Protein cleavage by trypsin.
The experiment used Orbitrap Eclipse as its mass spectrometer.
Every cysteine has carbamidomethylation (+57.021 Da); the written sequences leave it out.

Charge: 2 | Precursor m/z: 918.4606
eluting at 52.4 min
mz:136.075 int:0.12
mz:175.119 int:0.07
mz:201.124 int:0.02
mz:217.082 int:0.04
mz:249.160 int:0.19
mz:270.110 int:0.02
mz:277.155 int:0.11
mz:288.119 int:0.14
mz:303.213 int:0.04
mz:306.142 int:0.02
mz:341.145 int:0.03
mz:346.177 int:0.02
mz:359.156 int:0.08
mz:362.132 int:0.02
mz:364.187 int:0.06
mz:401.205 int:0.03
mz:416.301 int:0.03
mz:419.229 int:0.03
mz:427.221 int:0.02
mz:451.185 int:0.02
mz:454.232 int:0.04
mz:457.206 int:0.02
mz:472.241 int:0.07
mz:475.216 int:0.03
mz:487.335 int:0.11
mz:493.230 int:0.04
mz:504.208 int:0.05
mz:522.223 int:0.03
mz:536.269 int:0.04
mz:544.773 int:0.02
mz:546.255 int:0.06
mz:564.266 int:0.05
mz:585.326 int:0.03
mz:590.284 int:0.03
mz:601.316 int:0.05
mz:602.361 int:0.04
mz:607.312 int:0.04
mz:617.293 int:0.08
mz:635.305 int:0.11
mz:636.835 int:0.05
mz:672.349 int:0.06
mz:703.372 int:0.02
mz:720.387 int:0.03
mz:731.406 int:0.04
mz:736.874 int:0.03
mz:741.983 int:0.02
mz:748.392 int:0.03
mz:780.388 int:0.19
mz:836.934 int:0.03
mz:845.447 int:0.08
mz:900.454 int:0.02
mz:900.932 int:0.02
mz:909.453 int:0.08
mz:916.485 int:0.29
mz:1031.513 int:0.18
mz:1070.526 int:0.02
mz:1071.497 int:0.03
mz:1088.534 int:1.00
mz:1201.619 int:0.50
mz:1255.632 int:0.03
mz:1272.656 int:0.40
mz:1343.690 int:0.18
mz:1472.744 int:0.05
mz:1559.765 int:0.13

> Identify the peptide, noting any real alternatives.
{"YLSEAALGDANEDAIKR": "99%"}

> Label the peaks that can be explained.
y10 1088.53 | y11 1201.62 | y12 1272.66 | y8 916.49 | y15^2 780.39 | a2 249.16 | y13 1343.69 | y9 1031.51 | internal SEA 288.12 | y15 1559.77 | imm(Y) 136.08 | b6 635.31 | y4 487.34 | b2 277.16 | internal SEAA 359.16 | b6-H2O 617.29 | y7 845.45 | parent-H2O^2 909.45 | y1 175.12 | y13^2 672.35 | b3 364.19 | b5-H2O 546.26 | b5 564.27 | y12^2 636.84 | y14 1472.74 | y11^2 601.32 | a6 607.31 | y2 303.21 | a5 536.27 | b4 493.23 | y5 602.36 | y6 731.41 | internal SE 217.08 | y16^2 836.93 | y3 416.30 | y10-NH3 1071.50 | b4-H2O 475.22 | y12-NH3 1255.63 | y14^2 736.87 | b7 748.39 | internal LSEA 401.21 | b3-H2O 346.18 | y10-H2O 1070.53 | internal SEA-H2O 270.11 | internal LS 201.12 | y10^2 544.77

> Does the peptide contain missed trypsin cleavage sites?
Cleavage did not occur after K16; the total is 1.

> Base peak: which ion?
The ion observed at m/z 1088.534 is y10. It represents the last 10 residues (GDANEDAIKR), charge 1+.